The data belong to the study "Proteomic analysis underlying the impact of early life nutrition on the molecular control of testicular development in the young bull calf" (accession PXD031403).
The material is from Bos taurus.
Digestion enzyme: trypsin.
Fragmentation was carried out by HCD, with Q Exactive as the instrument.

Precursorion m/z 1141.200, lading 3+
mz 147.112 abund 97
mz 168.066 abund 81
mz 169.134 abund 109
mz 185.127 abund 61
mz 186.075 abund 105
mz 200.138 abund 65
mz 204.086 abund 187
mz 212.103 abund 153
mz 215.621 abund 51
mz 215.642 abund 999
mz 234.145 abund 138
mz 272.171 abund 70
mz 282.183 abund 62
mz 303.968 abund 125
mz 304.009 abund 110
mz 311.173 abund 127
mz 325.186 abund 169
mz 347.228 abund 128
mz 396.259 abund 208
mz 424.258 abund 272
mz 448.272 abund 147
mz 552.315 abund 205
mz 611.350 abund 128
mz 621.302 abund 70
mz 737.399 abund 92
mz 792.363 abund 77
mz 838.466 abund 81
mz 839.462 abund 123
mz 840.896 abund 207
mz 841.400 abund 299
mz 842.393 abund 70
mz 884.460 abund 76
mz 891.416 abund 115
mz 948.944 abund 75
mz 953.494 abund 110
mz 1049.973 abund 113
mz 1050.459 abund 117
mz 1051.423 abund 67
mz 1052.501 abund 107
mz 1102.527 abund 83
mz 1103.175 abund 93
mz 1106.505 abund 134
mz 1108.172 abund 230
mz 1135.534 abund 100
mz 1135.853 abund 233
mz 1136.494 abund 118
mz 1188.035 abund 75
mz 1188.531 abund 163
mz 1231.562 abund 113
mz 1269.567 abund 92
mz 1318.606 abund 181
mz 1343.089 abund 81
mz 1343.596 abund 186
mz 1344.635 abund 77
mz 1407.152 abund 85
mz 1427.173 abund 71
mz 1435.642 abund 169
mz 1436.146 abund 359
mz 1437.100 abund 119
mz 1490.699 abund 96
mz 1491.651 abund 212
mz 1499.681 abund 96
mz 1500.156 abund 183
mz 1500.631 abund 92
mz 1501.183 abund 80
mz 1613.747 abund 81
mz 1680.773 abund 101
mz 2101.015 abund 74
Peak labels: {"147.112": "y1 +K", "234.145": "y2 +S", "347.228": "y3 +L", "448.272": "y4 +T", "611.350": "y5 +Y", "838.466": "y7 +LN", "953.494": "y8 +D", "1231.562": "y10 +YD", "1318.606": "y11 +S", "792.363": "y13++ +HQ", "1680.773": "y14 +P", "840.896": "y14++", "891.416": "y15++ +T", "948.944": "y16++ +D", "1049.973": "y18++ +SD", "1106.505": "y19++ +I", "1188.035": "y20++ +Y", "1269.567": "y21++ +Y", "1343.089": "y22++ +F", "1407.152": "y23++ +Q", "1435.642": "y24++ +G", "1499.681": "y25++ +Q", "1108.172": "y28+++ +PNI", "311.173": "b3 +VPN", "424.258": "b4 +I", "552.315": "b5 +Q", "737.399": "b7 +GQ", "884.460": "b8 +F", "1052.501": "b18++", "169.134": "a2", "396.259": "a4", "1135.534": "parent-NH3+++", "325.186": "int(PNI)", "841.400": "y14++ 13C", "1188.531": "y20++ 13C", "1343.596": "y22++ 13C", "1436.146": "y24++ 13C"}
Matches:
  VPNIQGQFYYISDDTPHQSYDDLNYTLSK (0.99)
Modified residues: none
Chemical formula: C154H221N37O52
Intensity explained: 56%
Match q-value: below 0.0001
Precursor neutral mass: 3420.578 Da